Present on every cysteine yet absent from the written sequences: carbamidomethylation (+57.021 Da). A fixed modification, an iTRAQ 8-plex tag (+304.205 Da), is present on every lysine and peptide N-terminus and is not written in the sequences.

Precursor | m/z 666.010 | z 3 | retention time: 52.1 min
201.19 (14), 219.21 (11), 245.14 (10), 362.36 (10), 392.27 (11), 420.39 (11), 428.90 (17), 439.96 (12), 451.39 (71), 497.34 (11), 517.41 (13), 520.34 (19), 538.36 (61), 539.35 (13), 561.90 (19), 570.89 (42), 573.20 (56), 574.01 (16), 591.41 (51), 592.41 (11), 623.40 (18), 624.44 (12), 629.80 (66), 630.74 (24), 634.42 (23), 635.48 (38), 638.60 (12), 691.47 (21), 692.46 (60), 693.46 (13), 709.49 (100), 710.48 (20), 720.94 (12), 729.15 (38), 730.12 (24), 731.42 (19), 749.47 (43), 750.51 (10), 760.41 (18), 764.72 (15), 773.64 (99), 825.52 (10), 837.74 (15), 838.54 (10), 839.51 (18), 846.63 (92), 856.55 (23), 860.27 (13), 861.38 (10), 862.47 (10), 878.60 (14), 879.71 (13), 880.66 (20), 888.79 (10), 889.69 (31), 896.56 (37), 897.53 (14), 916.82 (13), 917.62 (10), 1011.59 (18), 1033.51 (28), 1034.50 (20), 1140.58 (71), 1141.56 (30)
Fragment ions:
| m/z | ion |
|---|---|
| 451.39 | y1 +K |
| 538.36 | y2 +S |
| 709.49 | y4 +GN |
| 856.55 | y5 +F |
| 428.90 | y5++ |
| 362.36 | b1 +G |
| 520.34 | b3 +TG |
| 591.41 | b4 +A |
| 749.47 | b6 +AS |
| 896.56 | b7 +F |
| 1011.59 | b8 +D |
| 1140.58 | b9 +E |
| 570.89 | b9++ |
| 773.64 | b13++ |
| 691.47 | y4-H2O |
| 692.46 | y4-NH3 |
| 839.51 | y5-NH3 |
| 731.42 | b6-H2O |
| 439.96 | b7-H2O++ |
| 497.34 | b8-H2O++ |
| 561.90 | b9-H2O++ |
| 635.48 | b10-H2O++ |
| 720.94 | b12-H2O++ |
| 634.42 | y3-H2O or a5 |
| 539.35 | y2 isotope |
| 592.41 | b4 isotope |
| 693.46 | y4-NH3 isotope |
| 710.48 | y4 isotope |
| 750.51 | b6 isotope |
| 897.53 | b7 isotope |
| 1141.56 | b9 isotope |
Best hit: GTGAASFDEFGNSK (almost certain)
Monoisotopic mass: 1995.0159 Da
Share of listed intensity explained: 59%
Neutral mass: 1995.008 Da
Stretches of unproven order: T2-G3, A5-S6, G11-N12

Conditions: Taxonomy: Rattus rattus. Sample conditions: material: INS-1E insulinoma cells; strain: INS-1E. Digestion: trypsin. Fragmentation: CID; instrument: LTQ Orbitrap Velos. The fragment scans are low resolution (about ±0.5 m/z).